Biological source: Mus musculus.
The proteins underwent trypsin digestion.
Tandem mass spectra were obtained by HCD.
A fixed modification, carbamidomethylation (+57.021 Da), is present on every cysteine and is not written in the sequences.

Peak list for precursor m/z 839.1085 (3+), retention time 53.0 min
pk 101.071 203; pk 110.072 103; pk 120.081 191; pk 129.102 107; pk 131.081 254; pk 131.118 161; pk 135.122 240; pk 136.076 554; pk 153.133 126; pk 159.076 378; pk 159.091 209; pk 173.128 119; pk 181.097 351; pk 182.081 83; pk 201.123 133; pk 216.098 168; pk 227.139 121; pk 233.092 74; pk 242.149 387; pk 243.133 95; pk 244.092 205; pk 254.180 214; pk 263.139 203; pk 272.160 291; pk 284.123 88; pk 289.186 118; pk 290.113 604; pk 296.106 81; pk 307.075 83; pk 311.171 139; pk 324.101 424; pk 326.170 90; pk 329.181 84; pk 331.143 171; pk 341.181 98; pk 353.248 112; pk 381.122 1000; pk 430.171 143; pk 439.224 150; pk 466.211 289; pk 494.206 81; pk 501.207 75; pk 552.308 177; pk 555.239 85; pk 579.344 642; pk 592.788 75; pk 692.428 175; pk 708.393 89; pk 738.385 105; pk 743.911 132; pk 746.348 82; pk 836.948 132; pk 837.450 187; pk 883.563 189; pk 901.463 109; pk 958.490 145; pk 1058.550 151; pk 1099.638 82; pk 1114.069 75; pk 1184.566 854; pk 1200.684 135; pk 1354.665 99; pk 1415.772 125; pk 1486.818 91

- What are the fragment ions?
  153.13 y1; 254.18 y2; 353.25 y3; 579.34 y5; 692.43 y6; 883.56 y8; 1099.64 y10; 1200.68 y11; 1415.77 y13; 708.39 y13^2; 1486.82 y14; 743.91 y14^2; 836.95 y15^2; 901.46 y16^2; 958.49 y17^2; 1058.55 y19^2; 159.08 b2; 272.16 b3; 135.12 y1-H2O; 1114.07 y20-NH3^2; 131.08 a2; 311.17 internal-LQS-H2O; 326.17 internal-PEV; 329.18 internal-LQS; 430.17 internal-NEW; 501.21 internal-NEWA; 101.07 imm(Q); 159.09 imm(W); 837.45 y15^2 M+1

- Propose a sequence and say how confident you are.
  SALQSINEWASQTTDGK(+6.02)LPEVTK(+6.02)
Confidence: 99%
Also possible: nothing close

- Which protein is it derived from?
  Serpin H1 (Serpinh1, P19324), residues 167 to 189.

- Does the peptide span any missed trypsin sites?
  No.

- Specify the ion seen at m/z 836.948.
  m/z 836.948 represents y15^2, namely the last 15 residues (WASQTTDGKLPEVTK), charge 2+.